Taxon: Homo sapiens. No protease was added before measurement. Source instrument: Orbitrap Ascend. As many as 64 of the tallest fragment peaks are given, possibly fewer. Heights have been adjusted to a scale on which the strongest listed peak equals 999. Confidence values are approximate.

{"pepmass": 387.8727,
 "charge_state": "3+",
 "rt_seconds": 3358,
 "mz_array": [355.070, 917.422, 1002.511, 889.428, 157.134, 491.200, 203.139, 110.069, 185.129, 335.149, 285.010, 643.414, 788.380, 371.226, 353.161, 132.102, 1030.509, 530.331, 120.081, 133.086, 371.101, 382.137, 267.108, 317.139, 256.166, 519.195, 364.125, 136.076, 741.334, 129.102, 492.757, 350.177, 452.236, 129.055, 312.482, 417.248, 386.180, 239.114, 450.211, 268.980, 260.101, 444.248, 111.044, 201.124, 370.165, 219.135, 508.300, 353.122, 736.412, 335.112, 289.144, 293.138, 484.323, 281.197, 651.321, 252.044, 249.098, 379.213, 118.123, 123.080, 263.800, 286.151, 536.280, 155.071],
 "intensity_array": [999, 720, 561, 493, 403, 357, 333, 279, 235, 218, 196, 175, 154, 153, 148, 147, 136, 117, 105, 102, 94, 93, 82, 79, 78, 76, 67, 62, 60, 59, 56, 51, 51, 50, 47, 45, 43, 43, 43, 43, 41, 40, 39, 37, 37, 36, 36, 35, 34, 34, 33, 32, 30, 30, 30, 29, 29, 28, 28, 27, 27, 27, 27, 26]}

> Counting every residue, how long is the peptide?
Its length is 9 residues.

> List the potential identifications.
#1 HEDHLRELL 99%

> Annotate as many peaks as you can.
y_1 (132.102), y_4 (530.331), y_5 (643.414), b_2 (267.108), b_3 (382.137), b_4 (519.195), b_4(2+) (260.101), b_6 (788.380), b_7 (917.422), b_8 (1030.509), b_2-H2O (249.098), b_3-H2O (364.125), b_6-NH3(2+) (386.180), b_7-H2O(2+) (450.211), a_2 (239.114), a_4 (491.200), a_7 (889.428), a_8 (1002.511), H immonium (110.069)

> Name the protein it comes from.
Myosin regulatory light polypeptide 9 (MYL9, P24844), residues 119 to 127.